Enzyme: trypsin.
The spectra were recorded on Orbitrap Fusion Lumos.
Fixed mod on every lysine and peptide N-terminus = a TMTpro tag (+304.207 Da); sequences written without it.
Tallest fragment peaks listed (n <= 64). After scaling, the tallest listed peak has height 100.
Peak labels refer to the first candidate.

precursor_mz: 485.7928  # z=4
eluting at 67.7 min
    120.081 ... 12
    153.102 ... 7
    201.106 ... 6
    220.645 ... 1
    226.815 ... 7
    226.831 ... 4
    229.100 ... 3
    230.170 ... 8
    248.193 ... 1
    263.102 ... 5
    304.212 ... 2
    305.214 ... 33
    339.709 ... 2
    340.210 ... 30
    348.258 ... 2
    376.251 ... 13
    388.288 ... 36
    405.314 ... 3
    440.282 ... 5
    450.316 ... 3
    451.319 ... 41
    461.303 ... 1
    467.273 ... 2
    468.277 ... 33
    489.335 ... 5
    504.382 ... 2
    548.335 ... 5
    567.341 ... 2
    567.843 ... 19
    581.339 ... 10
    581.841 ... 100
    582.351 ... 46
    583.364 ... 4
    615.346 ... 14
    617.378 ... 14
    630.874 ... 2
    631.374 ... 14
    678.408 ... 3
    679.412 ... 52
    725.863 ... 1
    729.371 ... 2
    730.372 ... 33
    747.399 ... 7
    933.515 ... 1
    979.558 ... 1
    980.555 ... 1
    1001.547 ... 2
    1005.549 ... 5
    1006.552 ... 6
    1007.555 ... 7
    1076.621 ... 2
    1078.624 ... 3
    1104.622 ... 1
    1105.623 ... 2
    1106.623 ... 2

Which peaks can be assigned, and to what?
- 451.32: y1 +K
- 679.41: y3 +PM
- 340.21: y3++
- 468.28: b1 +Y
- 615.35: b2 +F
- 730.37: b3 +D
- 581.84: b4++ +K
- 631.37: b5++ +V
- 440.28: a1
- 201.11: int. PM-CO
- 229.10: int. PM
- 263.10: int. FD
- 548.34: int. DK
- 120.08: immonium F
- 305.21: cleaved tag

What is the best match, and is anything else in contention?
YFDKVPMK [0.99]

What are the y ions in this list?
y1 and y3.

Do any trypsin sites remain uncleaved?
The number of missed sites is 1: after K4.

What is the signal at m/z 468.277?
Peak m/z 468.277 -> b1: the first residue (Y), charge 1+.